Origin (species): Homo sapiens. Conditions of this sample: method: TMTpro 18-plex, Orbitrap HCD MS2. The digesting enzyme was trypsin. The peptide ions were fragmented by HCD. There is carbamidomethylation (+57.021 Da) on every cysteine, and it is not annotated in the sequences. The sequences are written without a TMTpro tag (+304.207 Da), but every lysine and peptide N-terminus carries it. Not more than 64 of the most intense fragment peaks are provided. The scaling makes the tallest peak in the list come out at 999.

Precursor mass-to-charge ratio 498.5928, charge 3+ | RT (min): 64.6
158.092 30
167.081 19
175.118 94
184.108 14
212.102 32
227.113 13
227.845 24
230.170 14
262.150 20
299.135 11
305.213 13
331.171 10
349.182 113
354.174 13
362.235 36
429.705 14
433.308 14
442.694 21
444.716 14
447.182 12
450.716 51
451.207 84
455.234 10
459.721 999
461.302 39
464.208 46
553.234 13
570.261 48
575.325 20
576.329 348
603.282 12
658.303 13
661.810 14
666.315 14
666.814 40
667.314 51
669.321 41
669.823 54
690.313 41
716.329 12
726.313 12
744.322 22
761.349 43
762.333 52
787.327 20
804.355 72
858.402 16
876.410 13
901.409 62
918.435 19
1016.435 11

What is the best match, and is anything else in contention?
GVDPNSRN[+0.9840]SSR, probability 99%

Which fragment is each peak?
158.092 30 y1-NH3
167.081 19 ?
175.118 94 y1
184.108 14 internal PN-CO
212.102 32 internal PN
227.113 13 ?
227.845 24 ?
230.170 14 ?
262.150 20 y2
299.135 11 internal PNS
305.213 13 intact tag
331.171 10 y3-H2O
349.182 113 y3
354.174 13 y6++
362.235 36 b1
429.705 14 ?
433.308 14 a2
442.694 21 ?
444.716 14 ?
447.182 12 y4-NH3
450.716 51 y8-H2O++
451.207 84 y8-NH3++
455.234 10 internal PNSR
459.721 999 y8++
461.302 39 b2
464.208 46 y4
553.234 13 ?
570.261 48 internal PNSRN[+0.9840]
575.325 20 ?
576.329 348 b3
603.282 12 y5-NH3
658.303 13 ?
661.810 14 ?
666.315 14 ?
666.814 40 ?
667.314 51 ?
669.321 41 ?
669.823 54 ?
690.313 41 y6-NH3
716.329 12 ?
726.313 12 ?
744.322 22 ?
761.349 43 ?
762.333 52 ?
787.327 20 ?
804.355 72 y7-NH3
858.402 16 ?
876.410 13 ?
901.409 62 y8-NH3
918.435 19 y8
1016.435 11 y9-NH3

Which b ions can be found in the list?
b1, b2 and b3.